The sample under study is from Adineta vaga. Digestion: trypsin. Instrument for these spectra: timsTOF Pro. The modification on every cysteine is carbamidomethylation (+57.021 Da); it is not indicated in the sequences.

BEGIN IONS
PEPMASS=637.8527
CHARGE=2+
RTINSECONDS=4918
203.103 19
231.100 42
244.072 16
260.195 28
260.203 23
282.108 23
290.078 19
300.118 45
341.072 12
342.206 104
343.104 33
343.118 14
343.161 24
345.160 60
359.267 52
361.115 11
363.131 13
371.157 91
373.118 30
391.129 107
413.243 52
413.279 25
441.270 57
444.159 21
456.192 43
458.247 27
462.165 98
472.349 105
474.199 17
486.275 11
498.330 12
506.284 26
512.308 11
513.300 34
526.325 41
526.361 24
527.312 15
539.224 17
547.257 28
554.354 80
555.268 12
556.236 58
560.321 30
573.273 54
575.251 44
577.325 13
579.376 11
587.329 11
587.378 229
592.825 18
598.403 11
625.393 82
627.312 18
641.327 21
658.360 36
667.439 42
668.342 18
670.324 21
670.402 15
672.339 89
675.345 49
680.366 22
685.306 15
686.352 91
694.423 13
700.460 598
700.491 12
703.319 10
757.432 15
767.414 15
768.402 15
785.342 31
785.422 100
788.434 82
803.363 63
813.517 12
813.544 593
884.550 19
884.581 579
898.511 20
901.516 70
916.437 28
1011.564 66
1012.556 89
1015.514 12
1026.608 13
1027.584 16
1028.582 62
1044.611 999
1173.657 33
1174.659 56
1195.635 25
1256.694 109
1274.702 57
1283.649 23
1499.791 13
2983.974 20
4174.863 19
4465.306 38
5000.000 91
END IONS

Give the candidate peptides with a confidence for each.
1. TECALLDLVLK: 99%

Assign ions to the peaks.
203.103 (a2) | 231.100 (b2) | 260.195 (y2) | 290.078 (int(EC)) | 345.160 (int(CAL)) | 359.267 (y3) | 361.115 (int(ECA)) | 363.131 (a3) | 373.118 (b3-H2O) | 391.129 (b3) | 413.243 (int(ALLD)) | 441.270 (int(LDLV)) | 444.159 (b4-H2O) | 462.165 (b4) | 472.349 (y4) | 474.199 (int(ECAL)) | 547.257 (a5) | 575.251 (b5) | 587.329 (y10²⁺) | 587.378 (y5) | 670.324 (b6-H2O) | 700.460 (y6) | 785.342 (b7-H2O) | 803.363 (b7) | 813.544 (y7) | 884.581 (y8) | 916.437 (b8) | 1015.514 (b9) | 1026.608 (y9-H2O) | 1027.584 (y9-NH3) | 1044.611 (y9) | 1173.657 (y10) | 1274.702 (prec)